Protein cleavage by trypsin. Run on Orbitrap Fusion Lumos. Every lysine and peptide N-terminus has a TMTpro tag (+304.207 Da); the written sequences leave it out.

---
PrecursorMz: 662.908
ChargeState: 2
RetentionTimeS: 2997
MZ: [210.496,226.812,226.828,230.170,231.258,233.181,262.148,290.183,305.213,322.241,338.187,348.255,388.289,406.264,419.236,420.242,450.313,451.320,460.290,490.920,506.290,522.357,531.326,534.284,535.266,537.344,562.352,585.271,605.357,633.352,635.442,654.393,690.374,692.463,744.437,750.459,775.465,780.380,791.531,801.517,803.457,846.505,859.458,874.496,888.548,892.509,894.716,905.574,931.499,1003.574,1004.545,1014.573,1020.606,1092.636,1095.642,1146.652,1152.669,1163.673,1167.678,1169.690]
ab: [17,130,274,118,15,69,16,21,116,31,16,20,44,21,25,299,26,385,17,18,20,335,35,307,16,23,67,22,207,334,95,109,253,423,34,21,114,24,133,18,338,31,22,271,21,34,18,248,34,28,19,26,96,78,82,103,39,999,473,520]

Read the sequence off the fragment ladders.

The neutral mass is 1323.801 Da for the 2+ precursor at m/z 662.908.

Stepping through the y ions from the C-terminus, beginning from water plus a proton (19.018):
y1 451.320: +432.302 = K(+304.21)
y2 522.357: +71.037 = A
y3 635.442: +113.085 = L/I
y4 692.463: +57.021 = G
y5 791.531: +99.068 = V
y6 905.574: +114.043 = N
Going from the last y ion to the whole peptide (MH+): 419.23 = D with the terminal +304.21

b series from the N-terminal end, starting value H+ (1.007):
b1 420.242: +419.235 = D with the terminal +304.21
b2 534.284: +114.042 = N
b3 633.352: +99.068 = V
b4 690.374: +57.022 = G
b5 803.457: +113.083 = L/I
b6 874.496: +71.039 = A
Spacing between the final b ion and MH+ minus water: 432.30 = K(+304.21)

matched_peptide = DNVGLAK; calculated_mass = 1323.801 Da. Caveat: nothing in these steps tells L from I.

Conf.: 99%
Interpreted peaks: 692.46 (y4); 451.32 (y1); 803.46 (b5); 522.36 (y2); 633.35 (b3); 534.28 (b2); 420.24 (b1); 874.50 (b6); 690.37 (b4); 905.57 (y6); 605.36 (a3); 791.53 (y5); 305.21 (tag ion); 775.47 (a5); 654.39 (precursor-NH3(2+)); 635.44 (y3); 846.51 (a6); 888.55 (y6-NH3); 506.29 (a2)